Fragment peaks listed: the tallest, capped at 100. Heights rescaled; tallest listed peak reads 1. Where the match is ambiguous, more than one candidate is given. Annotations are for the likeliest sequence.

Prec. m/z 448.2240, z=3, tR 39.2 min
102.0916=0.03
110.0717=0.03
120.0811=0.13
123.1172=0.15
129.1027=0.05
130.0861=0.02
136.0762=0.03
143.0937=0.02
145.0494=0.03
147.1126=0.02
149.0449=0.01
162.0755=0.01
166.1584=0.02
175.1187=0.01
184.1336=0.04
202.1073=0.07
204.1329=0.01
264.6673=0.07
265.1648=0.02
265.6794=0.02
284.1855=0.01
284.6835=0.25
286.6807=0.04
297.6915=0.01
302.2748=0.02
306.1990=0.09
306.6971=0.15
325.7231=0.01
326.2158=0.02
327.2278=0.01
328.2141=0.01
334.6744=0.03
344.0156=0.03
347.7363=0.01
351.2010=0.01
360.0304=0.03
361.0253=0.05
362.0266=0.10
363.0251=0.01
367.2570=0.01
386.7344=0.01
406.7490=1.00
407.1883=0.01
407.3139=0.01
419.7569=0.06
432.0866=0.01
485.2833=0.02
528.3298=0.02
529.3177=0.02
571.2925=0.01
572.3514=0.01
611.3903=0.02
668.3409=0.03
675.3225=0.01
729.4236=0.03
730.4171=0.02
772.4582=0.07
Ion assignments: 147.1126: y1 | 204.1329: y2 | 351.2010: y3 | 571.2925: y5 | 668.3409: y6 | 334.6744: y6 2+ | 675.3225: b5 | 129.1027: y1-H2O | 130.0861: y1-NH3 | 110.0717: imm. H | 120.0811: imm. F | 136.0762: imm. Y
Call: FDKFHPGYFGK
Estimated confidence: 0.70
Neutral mass: 1341.650 Da

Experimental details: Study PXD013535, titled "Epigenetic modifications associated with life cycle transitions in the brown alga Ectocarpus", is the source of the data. The sample analysed here came from Ectocarpus siliculosus. The sample: strain: Ec32; material: histones from isolated nuclei; extract: acid-extracted histones, SDS-PAGE gel band, protease digest. The protease here was trypsin. Fragmentation by HCD; spectra measured on Q Exactive HF-X.